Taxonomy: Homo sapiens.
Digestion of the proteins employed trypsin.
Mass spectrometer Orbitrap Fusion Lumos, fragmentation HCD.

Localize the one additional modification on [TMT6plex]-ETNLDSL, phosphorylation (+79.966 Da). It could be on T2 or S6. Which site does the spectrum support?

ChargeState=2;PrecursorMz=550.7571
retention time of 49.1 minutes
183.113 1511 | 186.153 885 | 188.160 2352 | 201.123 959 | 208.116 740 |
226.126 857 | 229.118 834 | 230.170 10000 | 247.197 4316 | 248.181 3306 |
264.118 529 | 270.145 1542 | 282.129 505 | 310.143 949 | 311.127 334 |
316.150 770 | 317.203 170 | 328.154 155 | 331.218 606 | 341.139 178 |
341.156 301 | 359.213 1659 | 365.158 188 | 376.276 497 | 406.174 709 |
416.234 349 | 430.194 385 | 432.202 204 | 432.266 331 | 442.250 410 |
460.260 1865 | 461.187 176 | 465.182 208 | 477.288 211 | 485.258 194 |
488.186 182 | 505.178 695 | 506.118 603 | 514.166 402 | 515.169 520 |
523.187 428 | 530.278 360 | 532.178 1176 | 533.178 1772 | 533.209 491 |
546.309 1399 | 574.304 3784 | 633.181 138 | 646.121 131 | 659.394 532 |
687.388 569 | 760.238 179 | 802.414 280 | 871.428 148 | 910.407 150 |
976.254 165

The modification must be on S6, not on T2, to fit b2 at 460.260, b3 at 574.304 and b4 at 687.388. The modified site is S6, giving [TMT6plex]-ETNLDS[Phospho]L.

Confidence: 99%
Assignments: 201.123 y2-H3PO4, 230.170 tag ion, 316.150 y3-H3PO4, 331.218 a1, 359.213 b1, 432.266 a2, 442.250 b2-H2O, 460.260 b2, 546.309 a3, 574.304 b3, 659.394 a4, 687.388 b4, 802.414 b5, 871.428 b6-H3PO4